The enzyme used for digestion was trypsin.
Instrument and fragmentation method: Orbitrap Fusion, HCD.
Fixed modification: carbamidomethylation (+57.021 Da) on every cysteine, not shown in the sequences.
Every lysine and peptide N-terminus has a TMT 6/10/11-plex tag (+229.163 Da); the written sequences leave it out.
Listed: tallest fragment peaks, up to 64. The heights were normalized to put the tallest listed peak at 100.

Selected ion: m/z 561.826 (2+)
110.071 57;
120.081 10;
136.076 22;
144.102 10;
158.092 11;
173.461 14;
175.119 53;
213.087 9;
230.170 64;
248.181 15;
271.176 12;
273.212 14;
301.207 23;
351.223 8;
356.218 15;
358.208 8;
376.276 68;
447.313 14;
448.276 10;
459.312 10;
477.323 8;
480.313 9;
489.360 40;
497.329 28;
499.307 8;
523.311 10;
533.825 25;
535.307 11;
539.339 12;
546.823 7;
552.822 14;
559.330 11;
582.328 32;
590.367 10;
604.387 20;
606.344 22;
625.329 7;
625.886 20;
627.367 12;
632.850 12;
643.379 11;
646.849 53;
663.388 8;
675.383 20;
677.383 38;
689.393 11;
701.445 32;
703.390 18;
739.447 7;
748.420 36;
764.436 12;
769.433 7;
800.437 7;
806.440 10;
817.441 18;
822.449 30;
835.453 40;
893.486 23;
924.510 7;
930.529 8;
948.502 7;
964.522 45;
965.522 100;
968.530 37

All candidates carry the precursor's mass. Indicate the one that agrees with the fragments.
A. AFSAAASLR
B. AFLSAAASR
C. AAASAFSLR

AFSAAASLR, labeled A. Matched ions (b and y): 10 for A, 5 for B and 5 for C.

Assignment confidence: 99%
Fragment matches:
ion	m/z
imm(F)	120.081
y1-NH3	158.092
y1	175.119
tag ion	230.170
y2-NH3	271.176
a1	273.212
b1	301.207
y3-NH3	358.208
b2	448.276
b3	535.307
parent-H2O++	552.822
b4	606.344
y7	675.383
b5	677.383
b6	748.420
b7-H2O	817.441
y8	822.449
b7	835.453
b8-H2O	930.529